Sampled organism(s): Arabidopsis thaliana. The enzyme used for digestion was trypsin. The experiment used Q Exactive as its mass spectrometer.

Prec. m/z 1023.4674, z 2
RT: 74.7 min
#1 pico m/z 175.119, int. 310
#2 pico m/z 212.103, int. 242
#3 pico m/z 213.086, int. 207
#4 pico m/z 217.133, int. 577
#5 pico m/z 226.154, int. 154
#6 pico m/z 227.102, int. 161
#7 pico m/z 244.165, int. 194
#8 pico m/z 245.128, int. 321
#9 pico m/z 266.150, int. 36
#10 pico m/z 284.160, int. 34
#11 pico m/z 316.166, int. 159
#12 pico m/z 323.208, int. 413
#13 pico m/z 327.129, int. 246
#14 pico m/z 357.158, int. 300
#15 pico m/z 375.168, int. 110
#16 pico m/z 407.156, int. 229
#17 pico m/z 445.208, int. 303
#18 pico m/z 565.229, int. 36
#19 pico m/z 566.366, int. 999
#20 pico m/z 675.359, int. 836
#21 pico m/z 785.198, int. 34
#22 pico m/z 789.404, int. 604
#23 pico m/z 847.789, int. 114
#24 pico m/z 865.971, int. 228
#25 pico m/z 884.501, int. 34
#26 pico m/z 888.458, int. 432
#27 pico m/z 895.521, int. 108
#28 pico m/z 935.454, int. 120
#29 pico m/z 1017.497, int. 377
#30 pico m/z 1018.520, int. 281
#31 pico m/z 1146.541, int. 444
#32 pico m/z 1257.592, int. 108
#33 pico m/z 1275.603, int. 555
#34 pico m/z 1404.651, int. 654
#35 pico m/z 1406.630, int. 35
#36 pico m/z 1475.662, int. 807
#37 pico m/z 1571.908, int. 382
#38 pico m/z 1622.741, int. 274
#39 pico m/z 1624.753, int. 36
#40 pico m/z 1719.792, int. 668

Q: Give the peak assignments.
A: 175.119 y1 +R | 675.359 y6 | 789.404 y7 +N | 888.458 y8 +V | 1017.497 y9 +E | 1146.541 y10 +E | 1275.603 y11 +E | 1404.651 y12 +E | 1475.662 y13 +A | 1622.741 y14 +F | 1719.792 y15 +P | 213.086 b2 +DP | 327.129 b3 +N | 1257.592 y11-H2O | 407.156 b4-NH3 | 212.103 internal PN | 217.133 internal PF-CO | 245.128 internal PF | 316.166 internal PFA | 445.208 internal PFAE

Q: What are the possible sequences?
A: DPNPFAEEEEVNPFANAR
Est. probability: 0.99
Runners-up: none close

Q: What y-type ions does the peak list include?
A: y1, y6, y7, y8, y9, y10, y11, y12, y13, y14 and y15.

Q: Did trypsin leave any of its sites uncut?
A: No site was missed.

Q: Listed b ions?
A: b2 and b3.